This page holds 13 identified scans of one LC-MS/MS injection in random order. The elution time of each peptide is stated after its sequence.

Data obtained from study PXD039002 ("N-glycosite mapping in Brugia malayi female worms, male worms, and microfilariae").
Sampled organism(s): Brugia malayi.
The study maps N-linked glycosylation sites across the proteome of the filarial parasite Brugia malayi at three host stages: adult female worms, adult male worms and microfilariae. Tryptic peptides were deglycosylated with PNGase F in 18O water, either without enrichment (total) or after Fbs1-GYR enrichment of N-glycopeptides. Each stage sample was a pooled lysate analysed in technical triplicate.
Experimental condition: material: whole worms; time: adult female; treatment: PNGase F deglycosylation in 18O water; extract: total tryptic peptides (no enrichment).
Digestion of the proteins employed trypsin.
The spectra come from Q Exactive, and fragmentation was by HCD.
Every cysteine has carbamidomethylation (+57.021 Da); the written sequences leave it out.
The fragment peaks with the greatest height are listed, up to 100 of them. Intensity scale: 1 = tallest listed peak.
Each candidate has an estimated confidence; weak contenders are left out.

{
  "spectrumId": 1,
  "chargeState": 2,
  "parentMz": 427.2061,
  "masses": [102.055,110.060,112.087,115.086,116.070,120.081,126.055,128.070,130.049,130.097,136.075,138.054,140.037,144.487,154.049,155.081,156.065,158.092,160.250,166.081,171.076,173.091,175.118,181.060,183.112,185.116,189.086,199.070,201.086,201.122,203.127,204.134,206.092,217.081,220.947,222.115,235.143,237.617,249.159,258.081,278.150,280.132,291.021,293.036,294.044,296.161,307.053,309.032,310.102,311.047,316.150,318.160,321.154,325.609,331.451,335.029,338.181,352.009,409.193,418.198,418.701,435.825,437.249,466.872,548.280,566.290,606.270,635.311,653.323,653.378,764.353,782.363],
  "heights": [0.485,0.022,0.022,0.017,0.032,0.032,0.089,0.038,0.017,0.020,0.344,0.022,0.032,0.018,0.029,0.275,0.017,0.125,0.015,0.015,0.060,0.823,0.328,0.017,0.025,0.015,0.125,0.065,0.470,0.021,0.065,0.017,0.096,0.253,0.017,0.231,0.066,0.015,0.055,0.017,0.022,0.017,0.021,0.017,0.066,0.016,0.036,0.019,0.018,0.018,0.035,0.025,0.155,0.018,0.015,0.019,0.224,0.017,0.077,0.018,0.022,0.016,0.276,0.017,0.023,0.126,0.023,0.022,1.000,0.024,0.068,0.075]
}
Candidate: AESEVYR (prob. 99%)
Fragment ions:
mz,ion
175.118,y1 +R
338.181,y2 +Y
437.249,y3 +V
566.290,y4 +E
653.323,y5 +S
782.363,y6 +E
201.086,b2 +AE
158.092,y1-NH3
321.154,y2-NH3
548.280,y4-H2O
635.311,y5-H2O
318.160,y5-H2O++
764.353,y6-H2O
173.091,a2
418.198,p-H2O++
189.086,internal-ES-CO
199.070,internal-ES-H2O
217.081,internal-ES
316.150,internal-SEV
102.055,imm. E
112.087,imm. R-NH3
136.075,imm. Y
Retention time: 20.0 min

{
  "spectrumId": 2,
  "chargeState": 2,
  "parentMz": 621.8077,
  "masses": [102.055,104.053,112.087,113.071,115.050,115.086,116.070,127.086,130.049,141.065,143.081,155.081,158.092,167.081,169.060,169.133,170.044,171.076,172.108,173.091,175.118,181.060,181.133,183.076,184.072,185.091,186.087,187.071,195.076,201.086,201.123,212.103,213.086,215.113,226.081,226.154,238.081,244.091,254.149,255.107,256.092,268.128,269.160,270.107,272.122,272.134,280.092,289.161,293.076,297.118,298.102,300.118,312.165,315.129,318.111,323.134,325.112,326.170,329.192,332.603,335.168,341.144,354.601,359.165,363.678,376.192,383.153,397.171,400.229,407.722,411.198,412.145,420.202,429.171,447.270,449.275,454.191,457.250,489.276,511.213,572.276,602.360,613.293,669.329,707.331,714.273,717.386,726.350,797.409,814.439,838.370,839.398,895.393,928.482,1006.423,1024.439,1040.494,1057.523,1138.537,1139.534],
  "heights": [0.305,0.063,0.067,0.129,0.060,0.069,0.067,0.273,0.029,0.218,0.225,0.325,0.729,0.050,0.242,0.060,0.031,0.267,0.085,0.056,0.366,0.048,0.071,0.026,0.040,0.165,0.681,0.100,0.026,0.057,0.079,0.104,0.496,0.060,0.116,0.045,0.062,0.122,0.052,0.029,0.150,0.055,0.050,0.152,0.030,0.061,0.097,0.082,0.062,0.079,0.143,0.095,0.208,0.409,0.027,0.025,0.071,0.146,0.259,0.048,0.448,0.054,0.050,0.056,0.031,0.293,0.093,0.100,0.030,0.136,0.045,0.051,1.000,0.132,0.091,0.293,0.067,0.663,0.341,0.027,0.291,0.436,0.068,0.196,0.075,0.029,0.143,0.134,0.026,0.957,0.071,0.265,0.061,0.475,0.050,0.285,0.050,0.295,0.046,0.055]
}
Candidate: NAENPDILSNR (prob. 99%)
Fragment ions:
mz,ion
175.118,y1 +R
289.161,y2 +N
376.192,y3 +S
489.276,y4 +L
602.360,y5 +I
717.386,y6 +D
814.439,y7 +P
407.722,y7++
928.482,y8 +N
1057.523,y9 +E
186.087,b2 +NA
315.129,b3 +E
429.171,b4 +N
272.134,y2-NH3
359.165,y3-NH3
797.409,y7-NH3
1040.494,y9-NH3
169.060,b2-NH3
297.118,b3-H2O
298.102,b3-NH3
412.145,b4-NH3
158.092,a2
613.293,p-NH3++
323.134,internal-ENP-H2O
326.170,internal-PDI
341.144,internal-ENP
102.055,imm. E
112.087,imm. R-NH3
Retention time: 44.8 min

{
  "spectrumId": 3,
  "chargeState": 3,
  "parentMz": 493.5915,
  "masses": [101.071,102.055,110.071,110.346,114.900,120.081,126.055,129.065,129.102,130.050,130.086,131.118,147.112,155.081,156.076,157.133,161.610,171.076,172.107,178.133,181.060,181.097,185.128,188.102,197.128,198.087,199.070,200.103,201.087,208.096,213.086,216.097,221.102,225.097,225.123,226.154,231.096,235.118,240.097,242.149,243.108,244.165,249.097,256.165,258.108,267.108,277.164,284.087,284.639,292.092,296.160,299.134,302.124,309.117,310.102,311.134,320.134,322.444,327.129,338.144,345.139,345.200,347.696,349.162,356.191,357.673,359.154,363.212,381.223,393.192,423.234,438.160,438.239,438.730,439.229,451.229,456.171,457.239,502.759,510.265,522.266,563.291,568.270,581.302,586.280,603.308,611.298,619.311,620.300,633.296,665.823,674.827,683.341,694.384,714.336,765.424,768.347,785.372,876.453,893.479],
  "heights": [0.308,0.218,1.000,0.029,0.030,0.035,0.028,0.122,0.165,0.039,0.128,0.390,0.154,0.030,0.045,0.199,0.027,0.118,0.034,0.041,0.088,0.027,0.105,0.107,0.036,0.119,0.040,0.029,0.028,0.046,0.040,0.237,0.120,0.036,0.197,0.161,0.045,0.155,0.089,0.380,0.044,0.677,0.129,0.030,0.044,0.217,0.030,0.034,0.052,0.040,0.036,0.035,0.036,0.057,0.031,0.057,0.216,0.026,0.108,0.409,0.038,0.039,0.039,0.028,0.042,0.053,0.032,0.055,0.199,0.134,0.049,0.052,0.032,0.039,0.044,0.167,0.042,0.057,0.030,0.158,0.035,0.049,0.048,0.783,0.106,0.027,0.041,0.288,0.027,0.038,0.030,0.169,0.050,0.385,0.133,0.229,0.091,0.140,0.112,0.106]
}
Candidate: LQNTEQALAEHPK (prob. 99%)
Fragment ions:
mz,ion
147.112,y1 +K
244.165,y2 +P
381.223,y3 +H
510.265,y4 +E
581.302,y5 +A
694.384,y6 +L
347.696,y6++
765.424,y7 +A
893.479,y8 +Q
619.311,y11++ +NTE
683.341,y12++ +Q
242.149,b2 +LQ
356.191,b3 +N
457.239,b4 +T
586.280,b5 +E
714.336,b6 +Q
785.372,b7 +A
129.102,y1-H2O
130.086,y1-NH3
226.154,y2-H2O
363.212,y3-H2O
563.291,y5-H2O
876.453,y8-NH3
438.239,y8-H2O++
438.730,y8-NH3++
502.759,y9-H2O++
674.827,y12-NH3++
225.123,b2-NH3
439.229,b4-H2O
568.270,b5-H2O
768.347,b7-NH3
157.133,internal-AL-CO
172.107,internal-QA-CO
185.128,internal-AL
188.102,internal-NT-CO
198.087,internal-NT-H2O
200.103,internal-QA
201.087,internal-AE
213.086,internal-TE-H2O
216.097,internal-NT
231.096,internal-TE
235.118,internal-HP
240.097,internal-EQ-H2O
243.108,internal-QN
249.097,internal-EH-H2O
256.165,internal-ALA
258.108,internal-EQ
267.108,internal-EH
320.134,internal-AEH-H2O
327.129,internal-NTE-H2O
338.144,internal-AEH
345.139,internal-NTE
359.154,internal-TEQ
451.229,internal-LAEH
101.071,imm. Q
102.055,imm. E
110.071,imm. H
Retention time: 33.5 min

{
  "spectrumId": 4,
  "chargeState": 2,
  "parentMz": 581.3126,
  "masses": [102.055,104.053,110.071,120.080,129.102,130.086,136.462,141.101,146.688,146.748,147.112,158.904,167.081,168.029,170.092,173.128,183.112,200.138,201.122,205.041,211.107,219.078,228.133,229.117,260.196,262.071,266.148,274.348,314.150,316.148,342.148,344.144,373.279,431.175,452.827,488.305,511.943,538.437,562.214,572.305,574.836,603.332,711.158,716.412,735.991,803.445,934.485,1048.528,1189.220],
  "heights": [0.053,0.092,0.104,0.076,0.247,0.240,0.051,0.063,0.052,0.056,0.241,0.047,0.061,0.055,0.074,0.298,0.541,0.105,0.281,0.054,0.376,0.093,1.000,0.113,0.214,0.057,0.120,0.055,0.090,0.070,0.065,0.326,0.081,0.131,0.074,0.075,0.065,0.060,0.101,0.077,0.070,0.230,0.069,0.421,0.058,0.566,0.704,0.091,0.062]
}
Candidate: LNMSLDDIIK (prob. 99%)
Fragment ions:
mz,ion
147.112,y1 +K
260.196,y2 +I
373.279,y3 +I
488.305,y4 +D
603.332,y5 +D
716.412,y6 +L
803.445,y7 +S
934.485,y8 +M
1048.528,y9 +N
228.133,b2 +LN
129.102,y1-H2O
130.086,y1-NH3
211.107,b2-NH3
342.148,b3-NH3
200.138,a2
572.305,p-H2O++
173.128,internal-SL-CO
183.112,internal-SL-H2O
201.122,internal-SL
219.078,internal-MS
229.117,internal-LD
316.148,internal-SLD
344.144,internal-LDD
431.175,internal-SLDD
104.053,imm. M
Retention time: 88.0 min

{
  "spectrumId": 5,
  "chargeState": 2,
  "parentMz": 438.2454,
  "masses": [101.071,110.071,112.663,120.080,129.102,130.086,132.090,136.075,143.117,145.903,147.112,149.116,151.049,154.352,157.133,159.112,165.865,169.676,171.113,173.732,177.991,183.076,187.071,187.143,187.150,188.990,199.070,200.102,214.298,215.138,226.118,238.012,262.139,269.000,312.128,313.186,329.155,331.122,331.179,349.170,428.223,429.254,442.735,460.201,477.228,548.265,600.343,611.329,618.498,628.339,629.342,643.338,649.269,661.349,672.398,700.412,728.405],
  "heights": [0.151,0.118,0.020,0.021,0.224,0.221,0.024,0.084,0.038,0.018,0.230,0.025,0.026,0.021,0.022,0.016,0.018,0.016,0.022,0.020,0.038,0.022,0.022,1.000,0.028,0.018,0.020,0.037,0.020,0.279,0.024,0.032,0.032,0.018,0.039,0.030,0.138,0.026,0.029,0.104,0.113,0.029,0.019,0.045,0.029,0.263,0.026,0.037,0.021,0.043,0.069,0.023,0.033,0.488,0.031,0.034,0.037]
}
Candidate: TLIAQSDK (prob. 99%)
Fragment ions:
mz,ion
147.112,y1 +K
262.139,y2 +D
349.170,y3 +S
477.228,y4 +Q
548.265,y5 +A
661.349,y6 +I
331.179,y6++
215.138,b2 +TL
129.102,y1-H2O
130.086,y1-NH3
460.201,y4-NH3
643.338,y6-H2O
187.143,a2
200.102,internal-AQ
313.186,internal-IAQ
331.122,internal-QSD
101.071,imm. Q
Retention time: 26.3 min

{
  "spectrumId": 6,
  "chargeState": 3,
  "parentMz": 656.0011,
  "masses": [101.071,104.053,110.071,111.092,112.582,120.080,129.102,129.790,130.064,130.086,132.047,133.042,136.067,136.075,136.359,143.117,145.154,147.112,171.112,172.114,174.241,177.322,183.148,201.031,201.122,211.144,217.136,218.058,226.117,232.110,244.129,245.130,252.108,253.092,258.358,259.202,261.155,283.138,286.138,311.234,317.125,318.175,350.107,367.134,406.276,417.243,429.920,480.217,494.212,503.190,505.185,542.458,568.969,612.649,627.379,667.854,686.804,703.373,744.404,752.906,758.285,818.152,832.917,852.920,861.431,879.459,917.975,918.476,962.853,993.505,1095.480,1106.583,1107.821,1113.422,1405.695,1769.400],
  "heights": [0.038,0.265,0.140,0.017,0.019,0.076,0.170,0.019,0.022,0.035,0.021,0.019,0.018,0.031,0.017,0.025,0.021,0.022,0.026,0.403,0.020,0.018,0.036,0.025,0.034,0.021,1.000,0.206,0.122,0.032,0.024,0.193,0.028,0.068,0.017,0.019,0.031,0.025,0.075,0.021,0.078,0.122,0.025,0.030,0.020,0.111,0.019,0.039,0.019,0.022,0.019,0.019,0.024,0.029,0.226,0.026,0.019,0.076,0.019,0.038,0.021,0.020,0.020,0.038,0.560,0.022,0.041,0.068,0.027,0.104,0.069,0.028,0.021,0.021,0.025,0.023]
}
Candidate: MIGCVADIINHDPIVGNK (prob. 99%)
Fragment ions:
mz,ion
147.112,y1 +K
261.155,y2 +N
318.175,y3 +G
417.243,y4 +V
627.379,y6 +PI
879.459,y8 +HD
993.505,y9 +N
1106.583,y10 +I
667.854,y12++ +DI
703.373,y13++ +A
752.906,y14++ +V
832.917,y15++ +C
861.431,y16++ +G
917.975,y17++ +I
245.130,b2 +MI
129.102,y1-H2O
130.086,y1-NH3
244.129,y2-NH3
852.920,y16-NH3++
217.136,a2
143.117,internal-IG-CO
171.112,internal-IG
183.148,internal-PI-CO
211.144,internal-PI
218.058,internal-GC
252.108,internal-NH
253.092,internal-HD
286.138,internal-VAD
317.125,internal-GCV
367.134,internal-NHD
480.217,internal-INHD
104.053,imm. M
110.071,imm. H
133.042,imm. C(cam)
918.476,y17++ isotope
Retention time: 87.5 min

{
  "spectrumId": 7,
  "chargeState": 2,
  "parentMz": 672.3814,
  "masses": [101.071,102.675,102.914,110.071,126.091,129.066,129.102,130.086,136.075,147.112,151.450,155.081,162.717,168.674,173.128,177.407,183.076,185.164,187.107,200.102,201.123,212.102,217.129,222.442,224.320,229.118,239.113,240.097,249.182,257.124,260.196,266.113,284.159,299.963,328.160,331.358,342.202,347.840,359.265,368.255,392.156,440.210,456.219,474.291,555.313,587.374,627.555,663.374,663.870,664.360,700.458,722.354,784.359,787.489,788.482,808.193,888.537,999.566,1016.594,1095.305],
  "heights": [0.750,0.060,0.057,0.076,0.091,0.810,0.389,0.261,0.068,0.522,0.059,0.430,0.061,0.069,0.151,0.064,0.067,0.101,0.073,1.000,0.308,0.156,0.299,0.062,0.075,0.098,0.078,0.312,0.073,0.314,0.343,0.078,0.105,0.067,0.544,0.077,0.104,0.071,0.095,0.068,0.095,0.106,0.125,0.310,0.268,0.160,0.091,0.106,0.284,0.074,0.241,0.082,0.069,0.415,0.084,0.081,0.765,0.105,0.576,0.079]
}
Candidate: AGAQQTSLLDVLK (prob. 99%)
Fragment ions:
mz,ion
147.112,y1 +K
260.196,y2 +L
359.265,y3 +V
474.291,y4 +D
587.374,y5 +L
700.458,y6 +L
787.489,y7 +S
888.537,y8 +T
1016.594,y9 +Q
129.066,b2 +AG
200.102,b3 +A
328.160,b4 +Q
456.219,b5 +Q
129.102,y1-H2O
130.086,y1-NH3
999.566,y9-NH3
101.071,a2
663.374,p-H2O++
663.870,p-NH3++
173.128,internal-SL-CO
201.123,internal-SL
229.118,internal-LD
257.124,internal-QQ
342.202,internal-LLD
Retention time: 81.8 min

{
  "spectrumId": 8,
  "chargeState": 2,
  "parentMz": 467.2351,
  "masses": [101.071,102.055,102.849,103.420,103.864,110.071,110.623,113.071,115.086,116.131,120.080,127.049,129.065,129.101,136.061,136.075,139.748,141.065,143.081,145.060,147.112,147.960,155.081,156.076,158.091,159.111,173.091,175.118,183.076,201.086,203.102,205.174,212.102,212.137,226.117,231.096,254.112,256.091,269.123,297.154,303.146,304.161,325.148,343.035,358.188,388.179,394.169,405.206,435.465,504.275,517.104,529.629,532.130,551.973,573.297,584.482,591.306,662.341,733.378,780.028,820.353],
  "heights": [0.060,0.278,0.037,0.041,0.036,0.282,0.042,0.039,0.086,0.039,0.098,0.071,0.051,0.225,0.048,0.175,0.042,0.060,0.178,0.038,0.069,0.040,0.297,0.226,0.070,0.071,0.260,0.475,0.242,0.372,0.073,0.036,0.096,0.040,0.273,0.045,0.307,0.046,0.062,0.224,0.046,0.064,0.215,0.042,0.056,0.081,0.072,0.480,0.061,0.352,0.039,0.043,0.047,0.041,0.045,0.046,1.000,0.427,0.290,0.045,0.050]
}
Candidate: EAAASVTER (prob. 99%)
Fragment ions:
mz,ion
175.118,y1 +R
304.161,y2 +E
405.206,y3 +T
504.275,y4 +V
591.306,y5 +S
662.341,y6 +A
733.378,y7 +A
201.086,b2 +EA
158.091,y1-NH3
388.179,y3-NH3
573.297,y5-H2O
358.188,y7-H2O++
183.076,b2-H2O
254.112,b3-H2O
325.148,b4-H2O
102.055,a1
173.091,a2
115.086,internal-AA-CO
143.081,internal-AA
203.102,internal-TE-CO
231.096,internal-TE
Retention time: 19.4 min

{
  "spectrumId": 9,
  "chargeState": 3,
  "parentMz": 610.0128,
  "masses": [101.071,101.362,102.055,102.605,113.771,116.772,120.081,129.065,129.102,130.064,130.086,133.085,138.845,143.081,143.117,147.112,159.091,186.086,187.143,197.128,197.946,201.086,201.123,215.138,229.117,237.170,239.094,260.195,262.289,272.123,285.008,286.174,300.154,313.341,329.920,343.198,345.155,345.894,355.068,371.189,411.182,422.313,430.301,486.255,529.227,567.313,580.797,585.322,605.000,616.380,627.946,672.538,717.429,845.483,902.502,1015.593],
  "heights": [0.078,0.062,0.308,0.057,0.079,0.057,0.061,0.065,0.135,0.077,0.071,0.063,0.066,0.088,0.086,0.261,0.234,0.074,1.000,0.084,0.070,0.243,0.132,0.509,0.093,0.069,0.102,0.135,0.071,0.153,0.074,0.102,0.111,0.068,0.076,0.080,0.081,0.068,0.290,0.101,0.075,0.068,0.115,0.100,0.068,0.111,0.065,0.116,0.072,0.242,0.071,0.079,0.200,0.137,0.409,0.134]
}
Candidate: TLAAEVVEIGQTWGILK (prob. 99%)
Fragment ions:
mz,ion
147.112,y1 +K
260.195,y2 +L
187.143,y3++ +I
430.301,y4 +G
616.380,y5 +W
717.429,y6 +T
845.483,y7 +Q
902.502,y8 +G
1015.593,y9 +I
215.138,b2 +TL
286.174,b3 +A
486.255,b5 +AE
585.322,b6 +V
129.102,y1-H2O
130.086,y1-NH3
197.128,b2-H2O
567.313,b6-H2O
143.081,internal-AA
186.086,internal-GQ
201.086,internal-AE
201.123,internal-EV-CO
229.117,internal-EV
272.123,internal-AAE
300.154,internal-AEV
345.155,internal-TWG
371.189,internal-AAEV
101.071,imm. Q
102.055,imm. E
159.091,imm. W
Retention time: 132.3 min

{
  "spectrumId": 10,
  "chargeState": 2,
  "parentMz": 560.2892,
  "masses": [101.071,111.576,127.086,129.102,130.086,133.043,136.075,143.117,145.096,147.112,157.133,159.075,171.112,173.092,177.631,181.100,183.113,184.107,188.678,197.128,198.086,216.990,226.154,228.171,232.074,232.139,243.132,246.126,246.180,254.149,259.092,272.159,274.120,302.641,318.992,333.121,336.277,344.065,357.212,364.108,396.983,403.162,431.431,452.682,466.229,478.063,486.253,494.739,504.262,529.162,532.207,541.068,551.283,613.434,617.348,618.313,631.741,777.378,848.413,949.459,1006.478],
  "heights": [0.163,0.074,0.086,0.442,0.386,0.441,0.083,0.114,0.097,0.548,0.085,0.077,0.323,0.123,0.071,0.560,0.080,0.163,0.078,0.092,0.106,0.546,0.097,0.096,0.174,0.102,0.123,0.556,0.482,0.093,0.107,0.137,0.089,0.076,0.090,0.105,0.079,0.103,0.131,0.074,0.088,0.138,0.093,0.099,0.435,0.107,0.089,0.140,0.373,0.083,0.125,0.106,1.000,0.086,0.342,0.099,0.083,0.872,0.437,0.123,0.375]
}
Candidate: LGTACIEEVK (prob. 99%)
Fragment ions:
mz,ion
147.112,y1 +K
246.180,y2 +V
504.262,y4 +EE
617.348,y5 +I
777.378,y6 +C
848.413,y7 +A
949.459,y8 +T
1006.478,y9 +G
171.112,b2 +LG
272.159,b3 +T
129.102,y1-H2O
130.086,y1-NH3
228.171,y2-H2O
357.212,y3-H2O
486.253,y4-H2O
466.229,y8-H2O++
494.739,y9-H2O++
254.149,b3-H2O
143.117,a2
551.283,p-H2O++
145.096,internal-TA-CO
159.075,internal-GT
173.092,internal-TA
232.074,internal-AC
243.132,internal-IE
246.126,internal-CI-CO
259.092,internal-EE
274.120,internal-CI
333.121,internal-TAC
403.162,internal-CIE
532.207,internal-CIEE
133.043,imm. C(cam)
Retention time: 47.7 min

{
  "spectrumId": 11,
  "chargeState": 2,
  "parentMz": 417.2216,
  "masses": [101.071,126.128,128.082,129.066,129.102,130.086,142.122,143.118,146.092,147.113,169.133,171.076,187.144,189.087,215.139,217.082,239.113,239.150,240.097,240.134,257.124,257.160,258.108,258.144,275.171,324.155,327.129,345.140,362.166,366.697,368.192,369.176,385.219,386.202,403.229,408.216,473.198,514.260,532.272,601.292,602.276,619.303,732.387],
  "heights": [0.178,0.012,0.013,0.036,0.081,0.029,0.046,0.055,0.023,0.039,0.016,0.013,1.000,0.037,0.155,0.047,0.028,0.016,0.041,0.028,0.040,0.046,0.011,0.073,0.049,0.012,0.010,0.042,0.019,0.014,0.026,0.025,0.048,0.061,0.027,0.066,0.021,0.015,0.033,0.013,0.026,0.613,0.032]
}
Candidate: TLSEQQK (prob. 99%)
Fragment ions:
mz,ion
147.113,y1 +K
275.171,y2 +Q
403.229,y3 +Q
532.272,y4 +E
619.303,y5 +S
732.387,y6 +L
366.697,y6++
215.139,b2 +TL
129.102,y1-H2O
130.086,y1-NH3
257.160,y2-H2O
258.144,y2-NH3
385.219,y3-H2O
386.202,y3-NH3
514.260,y4-H2O
601.292,y5-H2O
602.276,y5-NH3
187.144,a2
408.216,p-H2O++
189.087,internal-SE-CO
217.082,internal-SE
240.097,internal-EQ-H2O
257.124,internal-QQ
258.108,internal-EQ
327.129,internal-SEQ-H2O
345.140,internal-SEQ
473.198,internal-SEQQ
101.071,imm. Q
Retention time: 14.6 min

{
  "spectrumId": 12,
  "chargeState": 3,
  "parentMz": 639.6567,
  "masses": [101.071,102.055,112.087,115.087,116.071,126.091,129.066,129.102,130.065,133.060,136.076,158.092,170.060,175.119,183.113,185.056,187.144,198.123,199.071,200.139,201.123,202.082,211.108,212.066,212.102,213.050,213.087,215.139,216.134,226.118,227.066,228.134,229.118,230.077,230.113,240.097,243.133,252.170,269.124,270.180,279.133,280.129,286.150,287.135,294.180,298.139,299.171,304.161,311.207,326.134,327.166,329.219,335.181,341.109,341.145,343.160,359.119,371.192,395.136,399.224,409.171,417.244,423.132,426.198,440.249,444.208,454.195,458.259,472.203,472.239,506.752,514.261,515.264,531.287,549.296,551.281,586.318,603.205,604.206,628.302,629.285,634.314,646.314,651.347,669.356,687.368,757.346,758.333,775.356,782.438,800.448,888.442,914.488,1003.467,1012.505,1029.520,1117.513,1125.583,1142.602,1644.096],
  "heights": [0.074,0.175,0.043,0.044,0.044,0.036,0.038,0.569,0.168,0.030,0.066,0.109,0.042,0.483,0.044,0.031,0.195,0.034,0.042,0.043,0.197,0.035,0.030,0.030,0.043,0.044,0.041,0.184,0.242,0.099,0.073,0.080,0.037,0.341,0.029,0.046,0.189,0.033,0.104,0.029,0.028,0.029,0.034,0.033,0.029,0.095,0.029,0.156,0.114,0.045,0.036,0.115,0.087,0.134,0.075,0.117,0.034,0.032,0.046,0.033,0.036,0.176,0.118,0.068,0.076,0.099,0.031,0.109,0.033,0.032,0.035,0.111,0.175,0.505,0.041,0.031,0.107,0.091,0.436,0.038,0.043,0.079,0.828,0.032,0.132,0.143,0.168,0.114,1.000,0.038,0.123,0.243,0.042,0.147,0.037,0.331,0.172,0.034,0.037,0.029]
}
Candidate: SKLEQTLNDLEDNLER (prob. 99%)
Fragment ions:
mz,ion
175.119,y1 +R
304.161,y2 +E
417.244,y3 +L
531.287,y4 +N
646.314,y5 +D
775.356,y6 +E
888.442,y7 +L
1003.467,y8 +D
1117.513,y9 +N
216.134,b2 +SK
329.219,b3 +L
458.259,b4 +E
586.318,b5 +Q
687.368,b6 +T
800.448,b7 +L
914.488,b8 +N
1029.520,b9 +D
515.264,b9++
1142.602,b10 +L
158.092,y1-NH3
286.150,y2-H2O
287.135,y2-NH3
514.261,y4-NH3
628.302,y5-H2O
629.285,y5-NH3
757.346,y6-H2O
758.333,y6-NH3
198.123,b2-H2O
311.207,b3-H2O
440.249,b4-H2O
669.356,b6-H2O
335.181,b6-H2O++
782.438,b7-H2O
506.752,b9-NH3++
1125.583,b10-NH3
187.144,internal-TL-CO
200.139,internal-LN-CO
201.123,internal-DL-CO
202.082,internal-ND-CO
212.102,internal-QT-H2O
215.139,internal-TL
228.134,internal-LN
229.118,internal-DL
230.077,internal-ND
230.113,internal-QT
243.133,internal-LE
341.109,internal-EDN-H2O
343.160,internal-LND
359.119,internal-EDN
371.192,internal-LEQ
444.208,internal-TLND
472.203,internal-NDLE
472.239,internal-LEQT
101.071,imm. Q
102.055,imm. E
112.087,imm. R-NH3
Retention time: 87.3 min

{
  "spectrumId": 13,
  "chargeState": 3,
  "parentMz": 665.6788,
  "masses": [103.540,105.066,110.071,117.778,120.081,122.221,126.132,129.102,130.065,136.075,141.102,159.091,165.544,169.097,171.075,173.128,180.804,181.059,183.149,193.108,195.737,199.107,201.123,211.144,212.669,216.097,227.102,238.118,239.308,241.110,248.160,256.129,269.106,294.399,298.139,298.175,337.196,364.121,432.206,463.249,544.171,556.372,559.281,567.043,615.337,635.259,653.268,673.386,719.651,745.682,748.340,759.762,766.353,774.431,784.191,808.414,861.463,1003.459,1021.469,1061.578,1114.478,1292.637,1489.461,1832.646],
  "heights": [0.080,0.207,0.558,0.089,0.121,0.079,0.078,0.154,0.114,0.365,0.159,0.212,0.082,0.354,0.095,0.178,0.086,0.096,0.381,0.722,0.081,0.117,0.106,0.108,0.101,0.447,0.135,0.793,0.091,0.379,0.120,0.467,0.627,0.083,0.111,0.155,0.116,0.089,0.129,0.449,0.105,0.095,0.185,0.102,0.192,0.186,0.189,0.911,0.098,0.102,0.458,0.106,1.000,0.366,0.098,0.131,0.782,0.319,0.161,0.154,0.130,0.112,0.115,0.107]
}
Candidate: HMPEASLPASISTPISQTK (prob. 99%)
Fragment ions:
mz,ion
248.160,y2 +TK
463.249,y4 +SQ
673.386,y6 +PI
337.196,y6++
774.431,y7 +T
861.463,y8 +S
1061.578,y10 +SI
615.337,y12++ +PA
269.106,b2 +HM
653.268,b6
766.353,b7 +L
432.206,b8++ +P
1021.469,b10 +AS
129.102,y1-H2O
635.259,b6-H2O
748.340,b7-H2O
1003.459,b10-H2O
241.110,a2
141.102,internal-PA-CO
169.097,internal-PA
173.128,internal-SL-CO
183.149,internal-LP-CO
199.107,internal-TP
201.123,internal-SL
211.144,internal-LP
216.097,internal-SQ
227.102,internal-PE
238.118,internal-PAS-H2O
256.129,internal-PAS
298.139,internal-PEA
298.175,internal-SLP
110.071,imm. H
Retention time: 68.3 min